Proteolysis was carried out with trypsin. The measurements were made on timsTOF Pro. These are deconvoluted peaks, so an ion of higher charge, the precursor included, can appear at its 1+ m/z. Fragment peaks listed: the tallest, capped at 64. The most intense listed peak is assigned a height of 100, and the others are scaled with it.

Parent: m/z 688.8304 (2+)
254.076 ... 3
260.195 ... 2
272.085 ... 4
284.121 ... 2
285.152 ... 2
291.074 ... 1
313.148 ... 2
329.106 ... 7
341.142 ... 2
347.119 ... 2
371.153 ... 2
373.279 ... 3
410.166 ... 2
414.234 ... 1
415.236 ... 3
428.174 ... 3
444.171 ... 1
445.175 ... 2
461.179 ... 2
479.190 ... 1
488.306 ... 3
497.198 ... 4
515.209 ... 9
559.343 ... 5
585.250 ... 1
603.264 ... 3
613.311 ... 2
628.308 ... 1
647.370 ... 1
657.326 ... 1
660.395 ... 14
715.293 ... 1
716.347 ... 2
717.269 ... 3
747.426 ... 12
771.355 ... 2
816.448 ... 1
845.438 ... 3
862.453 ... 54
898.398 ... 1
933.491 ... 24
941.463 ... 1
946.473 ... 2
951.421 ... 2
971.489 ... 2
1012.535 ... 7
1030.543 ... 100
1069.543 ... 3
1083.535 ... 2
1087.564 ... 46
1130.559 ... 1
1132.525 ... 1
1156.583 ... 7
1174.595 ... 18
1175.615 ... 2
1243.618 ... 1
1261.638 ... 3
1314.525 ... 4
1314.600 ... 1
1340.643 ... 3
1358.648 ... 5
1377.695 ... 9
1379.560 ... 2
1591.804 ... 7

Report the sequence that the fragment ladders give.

Precursor: m/z 688.8304; charge: 2+; neutral mass: 1375.646 Da.

Start at 19.018 (water plus a proton) and follow the y series from the C-terminus:
y2 260.195: +241.177 = a gap, perhaps K + L/I
y3 373.279: +113.084 = L/I
y4 488.306: +115.027 = D
y5 559.343: +71.037 = A
y6 660.395: +101.052 = T
y7 747.426: +87.031 = S
y8 862.453: +115.027 = a gap consistent with D
y9 933.491: +71.038 = A
y10 1030.543: +97.052 = P
y11 1087.564: +57.021 = G
y12 1174.595: +87.031 = S
y13 1261.638: +87.043 = S
From the final y ion to the whole peptide (MH+): 115.02 = D

b ions, from the N-terminus, starting at a proton (1.007):
b ion 347.119: +346.112 = a gap, perhaps C(+57.02) + W
b ion 444.171: +97.052 = P
b ion 515.209: +71.038 = A
b ion 717.269: +202.060 = a gap, perhaps A + M, or D + S

From these steps alone: DSSGPA{115.027}STADL{241.177}. L is written for L/I.

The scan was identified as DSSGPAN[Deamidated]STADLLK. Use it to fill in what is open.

The gap of 115.027 is N[Deamidated], calculated 115.027.
The gap of 241.177 is LK, calculated 241.179.
The peptide's calculated mass is 1375.647 Da.

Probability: 99%
Marked peaks: 260.20 y2+ | 272.09 b3-H2O+ | 313.15 internal SGPA | 329.11 b4-H2O+ | 347.12 b4+ | 373.28 y3+ | 444.17 b5+ | 488.31 y4+ | 497.20 b6-H2O+ | 515.21 b6+ | 559.34 y5+ | 660.40 y6+ | 717.27 b8+ | 747.43 y7+ | 862.45 y8+ | 933.49 y9+ | 1012.54 y10-H2O+ | 1030.54 y10+ | 1069.54 y11-H2O+ | 1087.56 y11+ | 1156.58 y12-H2O+ | 1174.60 y12+ | 1243.62 y13-H2O+ | 1261.64 y13+